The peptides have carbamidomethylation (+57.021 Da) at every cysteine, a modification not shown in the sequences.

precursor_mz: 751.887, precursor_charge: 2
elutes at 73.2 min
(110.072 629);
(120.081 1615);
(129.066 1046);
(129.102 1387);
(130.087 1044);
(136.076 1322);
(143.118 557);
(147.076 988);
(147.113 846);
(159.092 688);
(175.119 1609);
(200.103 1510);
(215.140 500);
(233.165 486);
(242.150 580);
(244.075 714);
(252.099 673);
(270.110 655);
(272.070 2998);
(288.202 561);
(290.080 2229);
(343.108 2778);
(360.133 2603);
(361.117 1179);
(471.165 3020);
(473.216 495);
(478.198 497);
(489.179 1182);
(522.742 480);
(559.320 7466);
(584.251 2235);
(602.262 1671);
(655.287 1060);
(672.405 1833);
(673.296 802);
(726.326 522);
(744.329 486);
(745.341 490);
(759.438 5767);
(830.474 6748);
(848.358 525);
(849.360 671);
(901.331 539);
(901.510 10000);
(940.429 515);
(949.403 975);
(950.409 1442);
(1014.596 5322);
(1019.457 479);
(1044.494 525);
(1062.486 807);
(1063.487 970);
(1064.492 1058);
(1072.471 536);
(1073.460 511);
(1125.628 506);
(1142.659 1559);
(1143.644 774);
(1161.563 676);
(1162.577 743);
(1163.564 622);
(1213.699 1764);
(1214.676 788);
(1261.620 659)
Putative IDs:
* ECAQLAASLPSSIR | 99%
Calculated mass: 1501.7559 Da; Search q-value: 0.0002; Protein's organism: Pristionchus pacificus; Observed mass: 1501.759 Da
Peak labels: 901.510: y9 | 559.320: y5 | 830.474: y8 | 759.438: y7 | 1014.596: y10 | 471.165: b4-H2O | 272.070: b2-H2O | 343.108: b3-H2O | 360.133: int(CAQ) | 584.251: b5-H2O | 290.080: b2 | 672.405: y6 | 1213.699: y12 | 602.262: b5 | 175.119: y1 | 1142.659: y11 | 200.103: int(AQ) | 489.179: b4 | 361.117: b3 | 655.287: b6-H2O | 673.296: b6 | 242.150: int(QL) | 288.202: y2 | 726.326: b7-H2O | 1125.628: y11-NH3 | 473.216: int(CAQL) | 744.329: b7

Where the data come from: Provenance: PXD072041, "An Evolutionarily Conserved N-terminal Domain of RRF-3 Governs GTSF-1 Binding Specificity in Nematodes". Species listed for the study: Caenorhabditis briggsae and Pristionchus pacificus. Conditions of this sample: material: whole animals (gravid adults); genotype: wild type; treatment: IgG control (rabbit IgG); time: adult; extract: immunoprecipitation. Proteins were proteolysed with trypsin. Spectra were acquired by HCD fragmentation; the instrument was Q Exactive Plus.